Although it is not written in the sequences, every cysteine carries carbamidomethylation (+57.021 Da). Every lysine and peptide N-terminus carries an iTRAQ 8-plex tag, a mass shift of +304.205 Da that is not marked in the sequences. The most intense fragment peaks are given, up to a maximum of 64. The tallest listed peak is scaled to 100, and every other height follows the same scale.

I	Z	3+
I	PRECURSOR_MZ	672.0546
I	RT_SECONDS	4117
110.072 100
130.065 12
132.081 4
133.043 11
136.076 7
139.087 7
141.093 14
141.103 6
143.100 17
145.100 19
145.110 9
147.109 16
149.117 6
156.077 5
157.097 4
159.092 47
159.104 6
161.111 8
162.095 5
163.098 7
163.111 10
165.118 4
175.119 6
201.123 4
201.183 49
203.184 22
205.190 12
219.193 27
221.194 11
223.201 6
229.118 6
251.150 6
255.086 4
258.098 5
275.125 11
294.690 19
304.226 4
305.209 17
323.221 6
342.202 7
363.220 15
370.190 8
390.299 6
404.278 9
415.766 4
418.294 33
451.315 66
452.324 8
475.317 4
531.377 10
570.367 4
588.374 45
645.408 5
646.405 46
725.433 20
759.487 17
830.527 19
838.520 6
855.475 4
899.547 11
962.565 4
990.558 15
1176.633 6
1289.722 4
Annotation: y1 at 451.315, y2 at 588.374, y2²⁺ at 294.690, y3 at 725.433, y3²⁺ at 363.220, y4 at 838.520, b1 at 418.294, b2 at 531.377, b3 at 646.405, b4 at 759.487, b5 at 830.527, b6 at 990.558, b7 at 1176.633, b8 at 1289.722, y2-H2O at 570.367, a1 at 390.299, a6 at 962.565, internal-LD-CO at 201.123, internal-LD at 229.118, internal-IH at 251.150, internal-HH at 275.125, internal-LDI at 342.202, H immonium at 110.072, C(cam) immonium at 133.043, W immonium at 159.092, cleaved tag at 305.209
Candidates, best first:
#1 LLDIACWIHHK (prob. 0.99)
Mods: only the fixed ones | Elemental formula: C79[13C]14H148N24[15N]2O21S | Calculated monoisotopic mass: 2013.1443 Da | Explained intensity: 59% | Cleavages seen: 10 of 10 | Source protein: Cathepsin D (CTSD, P07339) | Residues: 112-122 | Precursor neutral mass: 2013.142 Da | Residues whose order the peaks leave open: none

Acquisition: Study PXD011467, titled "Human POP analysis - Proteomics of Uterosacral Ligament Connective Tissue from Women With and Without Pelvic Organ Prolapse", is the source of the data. The sample under study is from Homo sapiens. Experimental condition: material: uterosacral ligament connective tissue. The proteins underwent trypsin digestion. Instrument | Q Exactive.